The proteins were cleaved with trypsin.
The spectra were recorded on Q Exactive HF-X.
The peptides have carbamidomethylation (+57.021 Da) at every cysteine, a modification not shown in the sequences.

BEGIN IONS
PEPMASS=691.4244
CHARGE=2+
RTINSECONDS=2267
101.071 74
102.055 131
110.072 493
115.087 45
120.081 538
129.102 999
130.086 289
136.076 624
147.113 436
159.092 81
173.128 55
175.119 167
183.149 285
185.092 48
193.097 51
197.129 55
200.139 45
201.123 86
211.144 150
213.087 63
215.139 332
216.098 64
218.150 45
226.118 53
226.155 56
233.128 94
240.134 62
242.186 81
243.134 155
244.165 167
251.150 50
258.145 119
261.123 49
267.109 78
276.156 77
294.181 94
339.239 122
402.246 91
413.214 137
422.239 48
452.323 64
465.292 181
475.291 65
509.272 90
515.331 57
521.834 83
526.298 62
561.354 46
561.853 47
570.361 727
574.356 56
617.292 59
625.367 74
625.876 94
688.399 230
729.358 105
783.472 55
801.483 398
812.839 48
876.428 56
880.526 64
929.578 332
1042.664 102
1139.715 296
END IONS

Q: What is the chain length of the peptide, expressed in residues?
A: Residue count: 13.

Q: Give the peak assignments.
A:
147.113 y1 +K
475.291 y5
574.356 y6 +V
688.399 y7 +N
801.483 y8 +L
929.578 y9 +K
465.292 y9²⁺
1042.664 y10 +L
521.834 y10²⁺
1139.715 y11 +P
570.361 y11²⁺
243.134 b2 +LE
129.102 y1-H2O
130.086 y1-NH3
242.186 y2-H2O
783.472 y8-H2O
561.354 y11-H2O²⁺
561.853 y11-NH3²⁺
625.876 y12-H2O²⁺
215.139 a2
216.098 internal GGT
339.239 internal PLK
452.323 internal PLKL
102.055 immonium E

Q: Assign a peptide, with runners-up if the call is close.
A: LEPLKLNVGGTIK - 0.99

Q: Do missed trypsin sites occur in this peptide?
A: The chain stayed uncut after K5, which makes 1.